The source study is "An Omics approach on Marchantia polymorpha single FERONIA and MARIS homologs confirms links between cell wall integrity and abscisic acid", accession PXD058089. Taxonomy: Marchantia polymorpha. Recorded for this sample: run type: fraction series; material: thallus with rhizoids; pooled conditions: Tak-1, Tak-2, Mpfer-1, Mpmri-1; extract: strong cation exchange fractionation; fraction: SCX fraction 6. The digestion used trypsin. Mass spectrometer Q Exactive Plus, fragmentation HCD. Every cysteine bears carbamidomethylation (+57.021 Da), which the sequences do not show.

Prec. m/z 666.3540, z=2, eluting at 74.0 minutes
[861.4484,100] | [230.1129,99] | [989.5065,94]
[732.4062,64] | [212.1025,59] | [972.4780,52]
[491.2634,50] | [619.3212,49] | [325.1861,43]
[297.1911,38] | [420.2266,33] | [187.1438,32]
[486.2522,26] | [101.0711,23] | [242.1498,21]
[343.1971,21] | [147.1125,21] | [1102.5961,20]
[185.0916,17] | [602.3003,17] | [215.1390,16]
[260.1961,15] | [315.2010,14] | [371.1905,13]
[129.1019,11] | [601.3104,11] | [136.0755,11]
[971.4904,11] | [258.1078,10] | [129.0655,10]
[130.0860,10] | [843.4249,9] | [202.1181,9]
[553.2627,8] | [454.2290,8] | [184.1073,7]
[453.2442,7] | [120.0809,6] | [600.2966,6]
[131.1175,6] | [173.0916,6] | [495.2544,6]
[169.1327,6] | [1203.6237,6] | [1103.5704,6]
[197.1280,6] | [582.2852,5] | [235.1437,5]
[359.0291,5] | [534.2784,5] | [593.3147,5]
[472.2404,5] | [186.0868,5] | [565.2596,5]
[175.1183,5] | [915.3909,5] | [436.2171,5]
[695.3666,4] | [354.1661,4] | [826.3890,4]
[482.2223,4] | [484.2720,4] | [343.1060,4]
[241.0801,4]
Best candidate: GATLQEIQACLK
Assignment confidence: 99%
Modified residues: only the fixed ones; Molecular formula: C56H98N16O19S; Intensity explained: 84%; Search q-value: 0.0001; Precursor neutral mass: 1330.693 Da; Order not fixed by the main ion series: G1-A2
Matched peaks:
  101.0711 a2+
  129.0655 b2+
  129.1019 y1-H2O+
  130.0860 y1-NH3+
  147.1125 y1+
  173.0916 int(AT)
  187.1438 int(TL-CO)
  197.1280 int(TL-H2O)
  202.1181 a3+
  212.1025 b3-H2O+
  215.1390 int(TL)
  230.1129 b3+
  242.1498 int(LQ)
  258.1078 int(QE)
  260.1961 y2+
  315.2010 a4+
  325.1861 b4-H2O+
  343.1971 b4+
  371.1905 int(LQE)
  420.2266 y3+
  453.2442 b5-H2O+
  454.2290 b5-NH3+
  472.2404 int(TLQE)
  484.2720 int(LQEI)
  486.2522 y8-H2O++
  491.2634 y4+
  495.2544 y8++
  582.2852 b6-H2O+
  593.3147 y10-H2O++
  600.2966 b6+
  602.3003 y5-NH3+
  619.3212 y5+
  695.3666 b7-H2O+
  732.4062 y6+
  861.4484 y7+
  971.4904 y8-H2O+
  972.4780 y8-NH3+
  989.5065 y8+
  1102.5961 y9+